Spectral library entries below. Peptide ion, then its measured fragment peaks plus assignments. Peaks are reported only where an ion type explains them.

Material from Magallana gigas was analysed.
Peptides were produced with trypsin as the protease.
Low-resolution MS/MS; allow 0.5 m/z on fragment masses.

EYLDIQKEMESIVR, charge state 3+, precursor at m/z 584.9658
274.21   128 = y2
387.33   125 = y3
474.33   375 = y4
475.29   84 = y4 M+1
496.38   268 = y8^2
501.28   213 = b8-H2O^2
503.16   232 = b4-H2O
560.35   490 = y9^2
575.91   1000 = b9^2
603.35   371 = y5
604.41   95 = y5 M+1
616.98   300 = y10^2
631.37   291 = b10-H2O^2
674.56   555 = y11^2
731.05   276 = y12^2
734.35   268 = y6
735.47   91 = y6 M+1
740.40   75 = b12^2
762.54   65 = b6
Match probability: 99%

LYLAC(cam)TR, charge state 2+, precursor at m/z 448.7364
136.15   33 = immonium Y
175.12   44 = y1
249.20   330 = a2
277.23   349 = b2
390.29   146 = b3
418.23   28 = y3-H2O
436.38   134 = y3
437.50   35 = y3 M+1
439.86   311 = prec-H2O^2
461.38   33 = b4
507.23   287 = y4
508.33   32 = y4 M+1
620.32   1000 = y5
783.37   42 = y6
Match probability: 99%